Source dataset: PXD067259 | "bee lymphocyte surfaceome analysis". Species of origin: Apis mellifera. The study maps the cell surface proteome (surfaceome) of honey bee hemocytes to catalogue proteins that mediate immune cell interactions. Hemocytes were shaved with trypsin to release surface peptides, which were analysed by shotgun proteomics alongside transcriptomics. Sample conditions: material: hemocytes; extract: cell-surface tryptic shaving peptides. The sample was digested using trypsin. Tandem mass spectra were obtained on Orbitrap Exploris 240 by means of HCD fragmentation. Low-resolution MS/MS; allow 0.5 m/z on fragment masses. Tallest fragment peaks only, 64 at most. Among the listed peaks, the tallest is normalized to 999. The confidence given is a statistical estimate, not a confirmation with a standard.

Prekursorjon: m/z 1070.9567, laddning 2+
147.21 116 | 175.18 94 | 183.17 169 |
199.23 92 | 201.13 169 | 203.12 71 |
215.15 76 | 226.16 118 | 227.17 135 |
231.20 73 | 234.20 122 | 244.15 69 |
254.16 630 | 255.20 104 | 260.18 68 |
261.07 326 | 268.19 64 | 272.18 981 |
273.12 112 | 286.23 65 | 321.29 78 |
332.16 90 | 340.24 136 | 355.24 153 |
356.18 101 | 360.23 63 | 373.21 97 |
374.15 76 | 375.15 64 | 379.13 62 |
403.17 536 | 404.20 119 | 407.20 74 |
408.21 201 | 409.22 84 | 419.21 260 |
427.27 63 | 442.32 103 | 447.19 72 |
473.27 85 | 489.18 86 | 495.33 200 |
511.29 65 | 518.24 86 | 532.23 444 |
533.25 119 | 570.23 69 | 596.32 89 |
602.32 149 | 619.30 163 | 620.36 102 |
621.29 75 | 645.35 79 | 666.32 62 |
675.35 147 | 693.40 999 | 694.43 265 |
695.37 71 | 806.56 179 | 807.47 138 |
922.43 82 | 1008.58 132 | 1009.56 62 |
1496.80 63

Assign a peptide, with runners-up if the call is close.
(+42.01)-ASAMEIDDEESDLPTSSSSK
How sure: 99%
Competing matches: n/a

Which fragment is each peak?
147.21,y1 +K
234.20,y2 +S
321.29,y3 +S
408.21,y4 +S
495.33,y5 +S
596.32,y6 +T
693.40,y7 +P
806.56,y8 +L
1008.58,y10 +SD
1496.80,y14
201.13,b2 +(+42.01)-AS
272.18,b3 +A
403.17,b4 +M
532.23,b5 +E
645.35,b6 +I
675.35,y7-H2O
183.17,b2-H2O
254.16,b3-H2O
244.15,a3
404.20,b4 isotope
533.25,b5 isotope
694.43,y7 isotope
1009.56,y10 isotope

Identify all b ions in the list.
b2, b3, b4, b5 and b6.

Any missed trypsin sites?
Zero.

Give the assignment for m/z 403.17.
The m/z 403.17 peak is b4, meaning the first 4 residues (ASAM), charge 1+.